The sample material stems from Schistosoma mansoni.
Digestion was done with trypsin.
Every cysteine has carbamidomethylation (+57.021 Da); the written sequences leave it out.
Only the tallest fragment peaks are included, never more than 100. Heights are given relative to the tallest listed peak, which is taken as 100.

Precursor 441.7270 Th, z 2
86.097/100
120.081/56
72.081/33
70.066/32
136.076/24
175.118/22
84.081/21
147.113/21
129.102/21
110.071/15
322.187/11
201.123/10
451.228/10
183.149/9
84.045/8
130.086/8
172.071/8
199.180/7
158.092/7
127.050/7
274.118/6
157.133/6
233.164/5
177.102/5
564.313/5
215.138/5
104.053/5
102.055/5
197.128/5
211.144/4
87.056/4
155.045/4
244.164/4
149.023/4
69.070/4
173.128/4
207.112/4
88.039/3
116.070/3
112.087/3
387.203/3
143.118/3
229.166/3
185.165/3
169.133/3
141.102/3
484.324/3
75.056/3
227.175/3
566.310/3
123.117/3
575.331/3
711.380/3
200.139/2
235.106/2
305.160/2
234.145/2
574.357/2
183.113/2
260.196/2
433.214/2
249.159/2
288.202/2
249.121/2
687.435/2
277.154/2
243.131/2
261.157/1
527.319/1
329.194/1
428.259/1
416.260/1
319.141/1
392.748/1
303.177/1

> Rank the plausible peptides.
GNFIEFR [0.98]

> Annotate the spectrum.
E-18 immonium	84.045
L/I immonium	86.097
N immonium	87.056
E immonium	102.055
R-17 immonium	112.087
F immonium	120.081
b2-17	155.045
y1-17	158.092
b2	172.071
y1	175.118
y2-17	305.160
b3	319.141
y2	322.187
precursor-17^2+	433.214
y3	451.228
y4	564.313
y5	711.380